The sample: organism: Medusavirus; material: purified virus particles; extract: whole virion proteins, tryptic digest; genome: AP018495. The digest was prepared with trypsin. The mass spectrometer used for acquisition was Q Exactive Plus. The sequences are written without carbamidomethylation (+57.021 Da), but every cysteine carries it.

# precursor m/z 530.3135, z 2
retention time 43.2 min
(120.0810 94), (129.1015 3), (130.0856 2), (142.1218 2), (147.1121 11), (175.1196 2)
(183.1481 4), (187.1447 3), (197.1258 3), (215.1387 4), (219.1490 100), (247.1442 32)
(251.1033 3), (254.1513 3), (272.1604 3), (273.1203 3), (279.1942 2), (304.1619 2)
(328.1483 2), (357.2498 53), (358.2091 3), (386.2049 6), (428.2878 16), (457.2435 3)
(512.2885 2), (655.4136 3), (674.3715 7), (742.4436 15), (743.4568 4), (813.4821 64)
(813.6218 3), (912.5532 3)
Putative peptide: FVASNIAPIK
Probability: 0.99
Modified residues: none
Elemental formula: C50H82N12O13
Theoretical neutral mass: 1058.6124 Da
Order taken from the database: N5-I6, P8-I9
Peak assignments:
  120.0810 imm. F
  129.1015 y1-18
  130.0856 y1-17
  147.1121 y1
  219.1490 a2
  247.1442 b2
  273.1203 internal ASN
  357.2498 y3
  386.2049 internal ASNI
  428.2878 y4
  655.4136 y6
  742.4436 y7
  813.4821 y8
  912.5532 y9